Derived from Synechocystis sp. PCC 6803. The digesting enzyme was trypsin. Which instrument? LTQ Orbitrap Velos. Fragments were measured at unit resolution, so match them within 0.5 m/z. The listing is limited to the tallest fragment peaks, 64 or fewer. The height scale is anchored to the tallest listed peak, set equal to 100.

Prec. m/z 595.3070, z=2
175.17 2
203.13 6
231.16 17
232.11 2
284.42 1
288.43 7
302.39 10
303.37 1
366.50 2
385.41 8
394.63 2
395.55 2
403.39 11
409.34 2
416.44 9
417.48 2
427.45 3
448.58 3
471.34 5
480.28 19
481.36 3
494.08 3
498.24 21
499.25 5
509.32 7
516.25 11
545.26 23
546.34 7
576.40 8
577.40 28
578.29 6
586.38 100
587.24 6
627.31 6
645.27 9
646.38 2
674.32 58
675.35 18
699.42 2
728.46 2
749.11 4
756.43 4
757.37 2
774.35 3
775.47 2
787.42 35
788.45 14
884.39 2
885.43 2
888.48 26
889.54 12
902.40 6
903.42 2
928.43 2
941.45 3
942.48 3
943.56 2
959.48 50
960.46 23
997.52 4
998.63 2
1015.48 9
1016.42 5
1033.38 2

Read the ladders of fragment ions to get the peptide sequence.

Neutral mass 1188.599 Da (precursor m/z 595.3070, 2+).

From the C-terminus, the y series, with water plus one proton (19.018) as its origin:
y1 175.17: +156.15 = R
y3 416.44: +241.27 = a gap that fits K/Q + L/I (order open)
y4 545.26: +128.82 = E
y5 674.32: +129.06 = E
y6 787.42: +113.10 = L/I
y7 888.48: +101.06 = T
y8 959.48: +71.00 = A
Between the last y ion and the whole peptide (MH+): 230.13 = a gap that fits D + D, or E + T, or M + V (order open)

b ions: N-terminus first, starting mass one proton (1.007):
b2 231.16: +230.15 = a gap that fits D + D, or E + T, or M + V (order open)
b 516.25: +285.09 = a gap that fits E + R, or V + W (order open)
b 645.27: +129.02 = E
b 774.35: +129.08 = E
b 902.40: +128.05 = K/Q
b 1015.48: +113.08 = L/I
Spacing between the final b ion and MH+ minus water: 156.12 = R

These steps get as far as <gap 230.15>ATLEE(K/Q)LR, leaving the gaps open. Each L may be isoleucine.

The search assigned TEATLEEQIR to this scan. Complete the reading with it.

230.15: TE, 230.090 by calculation
Its calculated mass is 1188.599 Da, and the precursor gives 1188.599.

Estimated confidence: high, 99%
What each peak is:
* 175.17 = y1
* 203.13 = a2
* 231.16 = b2
* 385.41 = y6-H2O^2
* 416.44 = y3
* 417.48 = y3 isotope
* 480.28 = y8^2
* 498.24 = b5-H2O
* 499.25 = b5-H2O isotope
* 516.25 = b5
* 545.26 = y4
* 546.34 = y4 isotope
* 586.38 = precursor-H2O^2
* 627.31 = b6-H2O
* 645.27 = b6
* 646.38 = b6 isotope
* 674.32 = y5
* 675.35 = y5 isotope
* 756.43 = b7-H2O
* 757.37 = b7-H2O isotope
* 774.35 = b7
* 787.42 = y6
* 788.45 = y6 isotope
* 884.39 = b8-H2O
* 888.48 = y7
* 889.54 = y7 isotope
* 902.40 = b8
* 903.42 = b8 isotope
* 941.45 = y8-H2O
* 959.48 = y8
* 960.46 = y8 isotope
* 997.52 = b9-H2O
* 998.63 = b9-H2O isotope
* 1015.48 = b9
* 1016.42 = b9 isotope